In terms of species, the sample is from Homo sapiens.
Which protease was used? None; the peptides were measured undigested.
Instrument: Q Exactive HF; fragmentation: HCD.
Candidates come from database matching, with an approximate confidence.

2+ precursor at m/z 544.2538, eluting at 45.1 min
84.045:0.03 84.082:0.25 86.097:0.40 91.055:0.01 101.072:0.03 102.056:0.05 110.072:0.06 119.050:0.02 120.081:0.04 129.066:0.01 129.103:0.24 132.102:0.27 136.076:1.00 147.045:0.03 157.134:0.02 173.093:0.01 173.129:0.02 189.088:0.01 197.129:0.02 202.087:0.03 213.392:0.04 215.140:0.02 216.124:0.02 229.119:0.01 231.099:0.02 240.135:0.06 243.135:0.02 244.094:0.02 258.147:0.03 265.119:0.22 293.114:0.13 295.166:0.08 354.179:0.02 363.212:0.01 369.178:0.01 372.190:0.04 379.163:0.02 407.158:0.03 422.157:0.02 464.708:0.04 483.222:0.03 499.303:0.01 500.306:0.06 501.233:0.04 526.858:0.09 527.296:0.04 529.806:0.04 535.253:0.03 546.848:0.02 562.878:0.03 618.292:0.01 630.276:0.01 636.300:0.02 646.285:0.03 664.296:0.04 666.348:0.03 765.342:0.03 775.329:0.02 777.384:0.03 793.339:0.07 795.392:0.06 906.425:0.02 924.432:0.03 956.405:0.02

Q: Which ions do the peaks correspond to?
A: 84.045 = imm. E-H2O, 84.082 = imm. K-NH3, 86.097 = imm. L/I, 102.056 = imm. E, 132.102 = y1, 136.076 = imm. Y, 240.135 = EK-H2O internal, 244.094 = GGE internal, 258.147 = EK internal, 265.119 = a2, 293.114 = b2, 295.166 = y2, 372.190 = EKGG internal, 407.158 = GGEY internal, 422.157 = b3, 535.253 = prec-H2O²⁺, 636.300 = a6, 646.285 = b6-H2O, 664.296 = b6, 666.348 = y6, 765.342 = a7, 775.329 = b7-H2O, 777.384 = y7-H2O, 793.339 = b7, 795.392 = y7, 906.425 = y8-H2O, 924.432 = y8, 956.405 = b8

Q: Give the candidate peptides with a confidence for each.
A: YEEKGGEYL (high)

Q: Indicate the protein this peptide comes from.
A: Actin-related protein 5 (ACTR5, Q9H9F9), residues 557 to 565.

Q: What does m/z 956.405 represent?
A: The signal at m/z 956.405 is annotated b8: the first 8 residues (YEEKGGEY), charge 1+.

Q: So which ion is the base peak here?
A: At m/z 136.076 the ion is imm. Y, which denotes the immonium ion of tyrosine.